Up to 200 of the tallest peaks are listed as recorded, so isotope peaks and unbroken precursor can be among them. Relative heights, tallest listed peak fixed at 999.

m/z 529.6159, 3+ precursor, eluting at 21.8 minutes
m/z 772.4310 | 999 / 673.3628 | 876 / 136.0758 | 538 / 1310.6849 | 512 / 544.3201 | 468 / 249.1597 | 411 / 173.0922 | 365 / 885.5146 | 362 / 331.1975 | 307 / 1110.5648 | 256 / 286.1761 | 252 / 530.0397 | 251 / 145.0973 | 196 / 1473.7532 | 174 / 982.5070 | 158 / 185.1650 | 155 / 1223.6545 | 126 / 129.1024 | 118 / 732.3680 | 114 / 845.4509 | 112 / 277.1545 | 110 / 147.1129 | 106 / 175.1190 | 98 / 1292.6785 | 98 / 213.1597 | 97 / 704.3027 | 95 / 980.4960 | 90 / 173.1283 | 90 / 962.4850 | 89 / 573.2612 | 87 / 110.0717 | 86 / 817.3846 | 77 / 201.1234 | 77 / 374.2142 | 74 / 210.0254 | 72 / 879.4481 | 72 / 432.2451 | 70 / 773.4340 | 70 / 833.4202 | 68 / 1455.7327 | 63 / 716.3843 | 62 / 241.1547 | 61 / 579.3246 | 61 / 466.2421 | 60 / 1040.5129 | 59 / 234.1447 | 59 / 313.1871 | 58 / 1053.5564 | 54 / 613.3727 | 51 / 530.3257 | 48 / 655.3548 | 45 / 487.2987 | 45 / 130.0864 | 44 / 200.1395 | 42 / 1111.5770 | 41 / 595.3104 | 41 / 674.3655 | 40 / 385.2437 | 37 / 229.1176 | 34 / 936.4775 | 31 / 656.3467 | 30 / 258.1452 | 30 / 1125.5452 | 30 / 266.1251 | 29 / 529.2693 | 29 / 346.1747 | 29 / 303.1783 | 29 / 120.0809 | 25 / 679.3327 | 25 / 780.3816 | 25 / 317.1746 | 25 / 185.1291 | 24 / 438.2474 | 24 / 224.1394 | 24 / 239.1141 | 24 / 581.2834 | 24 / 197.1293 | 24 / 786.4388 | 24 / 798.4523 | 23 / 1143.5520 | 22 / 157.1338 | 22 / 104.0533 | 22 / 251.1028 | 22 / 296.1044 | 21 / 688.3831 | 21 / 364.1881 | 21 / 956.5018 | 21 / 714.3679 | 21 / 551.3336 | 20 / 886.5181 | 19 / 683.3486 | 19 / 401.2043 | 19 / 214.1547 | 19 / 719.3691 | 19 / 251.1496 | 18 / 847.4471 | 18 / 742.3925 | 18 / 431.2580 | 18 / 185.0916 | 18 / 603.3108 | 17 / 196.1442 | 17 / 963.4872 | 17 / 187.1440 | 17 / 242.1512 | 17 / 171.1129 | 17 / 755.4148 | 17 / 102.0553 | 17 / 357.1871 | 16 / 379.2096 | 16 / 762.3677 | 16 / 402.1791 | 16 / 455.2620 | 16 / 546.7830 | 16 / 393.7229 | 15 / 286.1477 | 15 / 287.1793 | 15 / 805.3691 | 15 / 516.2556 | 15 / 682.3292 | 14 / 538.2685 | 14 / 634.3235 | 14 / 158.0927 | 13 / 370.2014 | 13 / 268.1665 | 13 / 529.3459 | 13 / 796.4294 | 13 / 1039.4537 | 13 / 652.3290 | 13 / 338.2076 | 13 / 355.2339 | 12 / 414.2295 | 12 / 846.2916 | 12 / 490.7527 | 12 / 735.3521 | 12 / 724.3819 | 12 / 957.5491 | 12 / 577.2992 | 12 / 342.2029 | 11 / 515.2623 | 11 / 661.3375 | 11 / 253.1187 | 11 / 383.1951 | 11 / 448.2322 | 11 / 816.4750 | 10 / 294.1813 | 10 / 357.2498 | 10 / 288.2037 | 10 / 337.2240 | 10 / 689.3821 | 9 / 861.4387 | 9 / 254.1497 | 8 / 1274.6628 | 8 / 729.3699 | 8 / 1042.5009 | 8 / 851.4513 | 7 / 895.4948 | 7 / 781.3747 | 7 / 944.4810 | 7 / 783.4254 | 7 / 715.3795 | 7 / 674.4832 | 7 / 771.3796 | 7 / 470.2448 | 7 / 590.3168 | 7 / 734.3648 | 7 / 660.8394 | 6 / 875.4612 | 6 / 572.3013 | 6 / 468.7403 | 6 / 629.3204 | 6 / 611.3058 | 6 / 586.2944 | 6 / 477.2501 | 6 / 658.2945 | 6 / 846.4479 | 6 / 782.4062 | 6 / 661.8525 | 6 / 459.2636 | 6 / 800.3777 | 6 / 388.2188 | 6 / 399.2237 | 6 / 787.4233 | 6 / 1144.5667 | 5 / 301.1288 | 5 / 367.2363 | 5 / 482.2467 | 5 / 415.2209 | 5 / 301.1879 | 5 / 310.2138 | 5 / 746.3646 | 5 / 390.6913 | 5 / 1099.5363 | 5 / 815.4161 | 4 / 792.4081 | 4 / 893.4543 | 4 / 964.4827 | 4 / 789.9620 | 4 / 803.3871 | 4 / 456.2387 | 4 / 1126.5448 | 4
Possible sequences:
- LYSLGAHLHYTPSK [99%]
Elemental formula: C74H111N19O20; Calculated mass: 1585.8253 Da; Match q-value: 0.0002; Protein: Eukaryotic porin protein (ACA1_105930, L8GMR7); Position in protein: 223-236; Species: Acanthamoeba castellanii; Order taken from the database: none
Peak annotations:
y_1+: 147.1129
y_2+: 234.1447
y_3+: 331.1975
y_4+: 432.2451
y_5+: 595.3104
y_6+: 732.3680
y_7+: 845.4509
y_8+: 982.5070
y_9+: 1053.5564
y_10+: 1110.5648
y_11+: 1223.6545
y_12+: 1310.6849
y_13+: 1473.7532
b_2+: 277.1545
b_3+: 364.1881
b_7+: 742.3925
y_1-H2O+: 129.1024
y_1-NH3+: 130.0864
y_3-H2O+: 313.1871
y_4-NH3+: 415.2209
y_5-H2O+: 577.2992
y_10-H2O++: 546.7830
y_12-H2O+: 1292.6785
y_13-H2O+: 1455.7327
b_3-H2O+: 346.1747
b_4-H2O+: 459.2636
b_7-H2O+: 724.3819
a_2+: 249.1597
internal LGA: 242.1512
internal SLG: 258.1452
internal GAH: 266.1251
internal LGAH: 379.2096
internal HYT: 402.1791
internal LHYT: 515.2623
Imm-H: 110.0717
Imm-Y: 136.0758
y_7+ isotope: 846.4479
y_10+ isotope: 1111.5770

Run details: Species of origin: Acanthamoeba castellanii str. Neff. Conditions of this sample: strain: Neff; material: purified mature cyst walls. The protease used was trypsin.